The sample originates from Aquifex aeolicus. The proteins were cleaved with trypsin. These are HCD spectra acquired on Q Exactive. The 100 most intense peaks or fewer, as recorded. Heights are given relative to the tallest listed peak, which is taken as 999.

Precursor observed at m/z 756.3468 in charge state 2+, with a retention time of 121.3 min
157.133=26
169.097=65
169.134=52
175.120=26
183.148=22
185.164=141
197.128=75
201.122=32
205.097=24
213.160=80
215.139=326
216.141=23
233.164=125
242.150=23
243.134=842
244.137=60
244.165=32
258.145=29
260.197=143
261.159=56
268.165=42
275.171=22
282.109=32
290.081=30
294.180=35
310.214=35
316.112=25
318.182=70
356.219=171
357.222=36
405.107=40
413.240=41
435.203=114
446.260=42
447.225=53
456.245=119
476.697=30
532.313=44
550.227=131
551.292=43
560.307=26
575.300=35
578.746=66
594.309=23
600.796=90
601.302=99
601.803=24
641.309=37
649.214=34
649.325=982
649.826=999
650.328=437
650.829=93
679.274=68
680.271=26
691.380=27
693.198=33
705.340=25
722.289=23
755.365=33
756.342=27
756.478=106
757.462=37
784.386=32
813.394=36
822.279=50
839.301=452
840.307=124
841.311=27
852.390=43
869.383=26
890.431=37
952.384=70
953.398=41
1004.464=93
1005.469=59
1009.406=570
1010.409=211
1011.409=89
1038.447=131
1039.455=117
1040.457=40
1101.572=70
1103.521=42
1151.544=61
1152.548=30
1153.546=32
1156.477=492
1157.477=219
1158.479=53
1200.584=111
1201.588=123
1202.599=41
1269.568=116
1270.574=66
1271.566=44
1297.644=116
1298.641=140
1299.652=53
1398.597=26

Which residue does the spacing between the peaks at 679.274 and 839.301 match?
The gap amounts to 160.027; the matching residue is cysteine (C) with carbamidomethylation at residue mass 160.031.

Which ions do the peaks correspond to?
275.171 = y2+ | 435.203 = y3+ | 550.227 = y4+ | 679.274 = y5+ | 839.301 = y6+ | 952.384 = y7+ | 476.697 = y7++ | 1009.406 = y8+ | 1156.477 = y9+ | 578.746 = y9++ | 1269.568 = y10+ | 1398.597 = y11+ | 243.134 = b2+ | 356.219 = b3+ | 560.307 = b5+ | 258.145 = y2-NH3+ | 822.279 = y6-NH3+ | 215.139 = a2+ | 532.313 = a5+ | 756.342 = prec++ | 205.097 = int. FG | 233.164 = int. IF-CO | 261.159 = int. IF | 290.081 = int. C[+57.0215]E | 318.182 = int. IFG | 405.107 = int. C[+57.0215]ED | 447.225 = int. EIFG | 216.141 = a2+ 13C | 244.137 = b2+ 13C | 357.222 = b3+ 13C | 680.271 = y5+ 13C | 840.307 = y6+ 13C | 841.311 = y6+ 13C2 | 1010.409 = y8+ 13C | 1011.409 = y8+ 13C2 | 1157.477 = y9+ 13C | 1158.479 = y9+ 13C2 | 1270.574 = y10+ 13C

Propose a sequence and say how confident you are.
LEIFGIC[+57.0215]EDC[+57.0215]QK
Probability: 99%
Probable co-eluting peptide: VLPPVNWEEGELK/2 at m/z 755.40, with 213.160 = b2+ | 260.197 = y2+ | 310.214 = b3+ | 446.260 = y4+ | 575.300 = y5+ | 890.431 = y7+ | 1004.464 = y8+ | 1200.584 = y10+ | 1297.644 = y11+